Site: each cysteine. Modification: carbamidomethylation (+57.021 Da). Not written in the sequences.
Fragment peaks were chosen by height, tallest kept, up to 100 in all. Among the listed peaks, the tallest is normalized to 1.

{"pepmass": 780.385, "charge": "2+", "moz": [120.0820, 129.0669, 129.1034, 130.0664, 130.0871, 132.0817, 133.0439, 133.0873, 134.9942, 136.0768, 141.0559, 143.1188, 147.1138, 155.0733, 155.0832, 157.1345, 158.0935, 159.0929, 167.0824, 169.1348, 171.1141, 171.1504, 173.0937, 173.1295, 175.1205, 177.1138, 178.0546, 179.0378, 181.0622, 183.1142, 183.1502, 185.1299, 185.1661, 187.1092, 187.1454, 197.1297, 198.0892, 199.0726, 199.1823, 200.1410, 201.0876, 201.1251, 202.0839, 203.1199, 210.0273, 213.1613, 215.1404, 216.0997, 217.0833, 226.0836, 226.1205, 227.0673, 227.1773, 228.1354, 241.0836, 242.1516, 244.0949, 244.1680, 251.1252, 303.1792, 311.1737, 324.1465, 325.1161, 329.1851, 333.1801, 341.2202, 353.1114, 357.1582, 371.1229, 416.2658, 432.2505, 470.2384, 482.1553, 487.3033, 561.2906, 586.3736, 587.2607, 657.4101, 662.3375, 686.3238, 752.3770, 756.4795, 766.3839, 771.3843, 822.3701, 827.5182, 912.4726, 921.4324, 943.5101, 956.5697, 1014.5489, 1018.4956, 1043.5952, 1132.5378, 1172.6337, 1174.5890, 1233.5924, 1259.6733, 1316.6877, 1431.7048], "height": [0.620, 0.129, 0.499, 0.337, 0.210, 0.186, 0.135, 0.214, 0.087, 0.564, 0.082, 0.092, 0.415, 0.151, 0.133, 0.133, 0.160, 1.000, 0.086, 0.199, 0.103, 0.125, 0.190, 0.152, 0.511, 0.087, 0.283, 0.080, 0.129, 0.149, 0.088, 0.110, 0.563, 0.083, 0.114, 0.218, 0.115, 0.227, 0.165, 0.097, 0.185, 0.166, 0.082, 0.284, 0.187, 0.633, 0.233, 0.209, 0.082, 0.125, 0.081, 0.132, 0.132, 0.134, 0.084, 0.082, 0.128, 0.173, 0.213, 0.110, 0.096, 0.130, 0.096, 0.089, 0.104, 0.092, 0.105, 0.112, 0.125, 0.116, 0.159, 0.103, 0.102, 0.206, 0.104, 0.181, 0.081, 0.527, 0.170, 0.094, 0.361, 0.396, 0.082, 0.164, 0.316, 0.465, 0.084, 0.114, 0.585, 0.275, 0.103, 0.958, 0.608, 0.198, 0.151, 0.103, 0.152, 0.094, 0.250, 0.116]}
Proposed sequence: QDGSESEAVAVALAGR (prob. 0.99)
Molecular formula: C63H106N20O26
Cleavages seen: 13 of 15
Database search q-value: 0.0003
Organism: Homo sapiens
Measured neutral mass: 1558.755 Da
Identified fragments:
175.1205 → y1
303.1792 → y3
416.2658 → y4
487.3033 → y5
586.3736 → y6
657.4101 → y7
756.4795 → y8
827.5182 → y9
956.5697 → y10
1043.5952 → y11
1172.6337 → y12
1259.6733 → y13
1316.6877 → y14
244.0949 → b2
158.0935 → y1-NH3
226.0836 → b2-H2O
227.0673 → b2-NH3
371.1229 → b4-NH3
216.0997 → a2
771.3843 → precursor-H2O(2+)
242.1516 → internal AVA
341.2202 → internal AVAV

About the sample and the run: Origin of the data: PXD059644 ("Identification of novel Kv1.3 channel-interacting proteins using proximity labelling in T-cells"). Organism: Homo sapiens. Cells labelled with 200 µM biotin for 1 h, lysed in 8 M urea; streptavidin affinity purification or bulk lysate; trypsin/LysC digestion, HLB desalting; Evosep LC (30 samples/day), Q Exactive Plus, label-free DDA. Sample details: strain: Jurkat clone E6-1; material: cells; medium: RPMI-1640 with 10% FBS. Proteins were digested with trypsin. Where isotope peaks gave a fragment's charge, it was converted to its singly charged m/z.